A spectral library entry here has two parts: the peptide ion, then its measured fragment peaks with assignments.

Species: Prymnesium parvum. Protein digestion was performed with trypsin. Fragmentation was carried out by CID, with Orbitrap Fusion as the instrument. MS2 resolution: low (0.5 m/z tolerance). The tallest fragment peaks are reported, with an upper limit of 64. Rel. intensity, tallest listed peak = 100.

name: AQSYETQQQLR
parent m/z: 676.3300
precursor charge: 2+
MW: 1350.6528
ProductMz  Abundance  label
287.12  11  b3
288.18  22  y2
321.14  6
359.98  6
376.24  13
392.24  8
416.18  17  y3
462.39  9
466.83  7
474.24  7
475.13  10
476.25  6
489.24  7
502.34  6
519.34  6
521.00  6
529.22  9
537.82  9
538.34  15
538.86  9
544.31  17  y4
545.12  6  y4 isotope
547.23  10
547.61  6
567.32  7
576.19  7
612.36  34
630.35  15
631.25  10
632.18  8
632.52  14
636.42  9
644.23  39
644.83  39
645.62  9
650.45  8
656.32  8
657.39  9
658.36  71
658.85  24
659.36  22
667.35  100  precursor-18(2+)
667.86  66
668.34  28
668.66  9
750.36  9
773.45  36  y6
773.81  8
831.43  9
902.67  18  y7
914.11  13
918.49  6  b8-18
941.02  7
1029.52  7
1064.31  7  b9
1065.39  11  y8
1065.98  7
1090.46  6
1152.36  13
1152.71  27  y9
1153.52  12  y9 isotope
1177.49  18  b10
1178.60  6  b10 isotope
1224.62  7
$$$$
Conf.: 99%

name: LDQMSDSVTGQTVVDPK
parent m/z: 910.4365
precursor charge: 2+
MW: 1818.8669
ProductMz  Abundance  label
359.18  28  y3
458.20  12  y4
658.47  31  y6
659.51  6  y6 isotope
690.22  6  b6
710.37  7
728.08  13
728.42  100
729.41  28
776.68  10
787.20  6
799.51  8
806.18  9
843.58  44  y8
844.48  12  y8 isotope
846.43  6
854.35  6
858.46  30  b8-18
859.08  7
868.30  11
876.42  34  b8
878.32  7
889.22  6
890.34  6
892.40  22
892.89  9
893.30  9
898.74  6
901.53  14  precursor-18(2+)
901.94  18
934.39  6
944.58  53  y9
945.59  15  y9 isotope
959.40  8  b9-18
960.52  6
961.44  8
962.46  7
977.42  12  b9
1028.22  6
1043.49  8  y10
1074.42  23
1092.49  45
1093.45  13
1130.57  18  y11
1163.40  8
1245.46  7
1246.66  16  b12-17
1332.63  20  y13
1344.50  12  b13-18
1362.53  13  b13
1363.47  6  b13 isotope
1364.65  10
1443.66  14  b14-18
1444.04  8
1444.81  19  b14-17
1461.73  44  b14
1462.69  15  b14 isotope
1463.70  6
1522.88  6
1559.83  8  b15-17
1575.51  7
1576.64  78  b15
1577.77  34  b15 isotope
1578.21  10
$$$$
Conf.: 99%

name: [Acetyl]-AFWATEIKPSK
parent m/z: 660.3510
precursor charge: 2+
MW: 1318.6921
ProductMz  Abundance  label
251.13  40
252.03  18
253.14  9
279.08  28
280.14  14
331.21  19  y3
394.03  14
395.24  12
447.13  12  b3
459.28  13  y4
508.11  15
509.24  22
510.06  9
518.25  17  b4
520.74  11
530.37  17  y9(2+)
548.36  74
549.33  93
550.30  57
551.53  11
572.29  20  y5
601.35  11  b5-18
603.92  16  y10(2+)
610.20  10
611.20  14
612.24  9
627.31  10
636.72  9
638.22  30
639.22  24
640.16  23
642.27  9
642.73  11
645.33  32
646.27  45
647.27  16
650.69  16
651.26  100  precursor-18(2+)
651.79  30
664.25  32
665.40  10
701.41  9  y6
730.32  25  b6-18
752.40  16
753.19  15
754.16  18
770.43  26
771.24  34
802.54  27  y7
810.43  22
811.46  32
861.32  11  b7
873.53  31  y8
924.52  13
925.52  19
926.39  16
1039.46  23
1040.50  47
1041.32  10
1041.63  9
1127.23  9
1144.51  8
1173.60  8  b10
1214.55  9
$$$$
Conf.: 99%